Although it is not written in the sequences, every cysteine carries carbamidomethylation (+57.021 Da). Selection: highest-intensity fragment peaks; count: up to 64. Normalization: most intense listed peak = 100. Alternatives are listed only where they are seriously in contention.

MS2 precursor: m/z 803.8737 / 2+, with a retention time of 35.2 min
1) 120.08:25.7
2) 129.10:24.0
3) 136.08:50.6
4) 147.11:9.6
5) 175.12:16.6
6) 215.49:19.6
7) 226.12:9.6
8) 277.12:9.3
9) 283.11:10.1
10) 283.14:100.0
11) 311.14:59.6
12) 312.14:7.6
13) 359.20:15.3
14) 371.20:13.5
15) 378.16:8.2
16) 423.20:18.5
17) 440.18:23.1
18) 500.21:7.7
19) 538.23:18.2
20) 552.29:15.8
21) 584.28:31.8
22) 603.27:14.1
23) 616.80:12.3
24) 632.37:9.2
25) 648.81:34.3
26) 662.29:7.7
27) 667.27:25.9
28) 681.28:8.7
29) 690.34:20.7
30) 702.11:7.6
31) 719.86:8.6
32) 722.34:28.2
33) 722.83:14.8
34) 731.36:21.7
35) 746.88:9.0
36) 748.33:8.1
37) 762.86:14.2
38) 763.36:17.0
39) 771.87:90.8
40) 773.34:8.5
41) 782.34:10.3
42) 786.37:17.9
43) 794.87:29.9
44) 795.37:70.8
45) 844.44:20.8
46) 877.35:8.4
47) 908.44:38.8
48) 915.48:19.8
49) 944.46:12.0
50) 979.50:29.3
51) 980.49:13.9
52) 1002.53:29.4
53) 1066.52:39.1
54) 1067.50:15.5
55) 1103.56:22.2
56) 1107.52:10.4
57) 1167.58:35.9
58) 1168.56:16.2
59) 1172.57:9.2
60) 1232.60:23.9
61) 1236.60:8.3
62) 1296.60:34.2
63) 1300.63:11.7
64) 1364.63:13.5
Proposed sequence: YFETSALKEDM(+15.99)TR
Chance of being right: 0.99
Next best: n/a
Elemental formula: C69H107N17O25S
Theoretical neutral mass: 1605.7345 Da
Bonds covered: 11 of 12
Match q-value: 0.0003
Species: Mus musculus
Precursor neutral mass: 1605.733 Da
Assignments: 120.08 -> Imm-F, 136.08 -> Imm-Y, 175.12 -> y1, 277.12 -> int. FE, 283.14 -> a2, 311.14 -> b2, 359.20 -> y3-CH4SO, 378.16 -> int. FET, 423.20 -> y3, 440.18 -> b3, 538.23 -> y4, 552.29 -> y10-CH4SO++, 584.28 -> y10++, 603.27 -> y5-CH4SO, 616.80 -> y11-CH4SO++, 648.81 -> y11++, 667.27 -> y5, 681.28 -> b6-H2O, 690.34 -> y12-CH4SO++, 722.34 -> y12++, 731.36 -> y6-CH4SO, 771.87 -> p-CH4SO++, 794.87 -> p-H2O++, 795.37 -> y6, 908.44 -> y7, 979.50 -> y8, 1002.53 -> y9-CH4SO, 1066.52 -> y9, 1167.58 -> y10, 1296.60 -> y11

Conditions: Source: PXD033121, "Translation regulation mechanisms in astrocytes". Source species: Mus musculus. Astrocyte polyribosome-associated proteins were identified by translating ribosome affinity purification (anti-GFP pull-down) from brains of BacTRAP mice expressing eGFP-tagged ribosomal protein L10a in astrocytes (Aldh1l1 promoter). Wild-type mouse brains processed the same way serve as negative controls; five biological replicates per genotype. Protein cleavage by trypsin. Instrument: Q Exactive HF; fragmentation: HCD.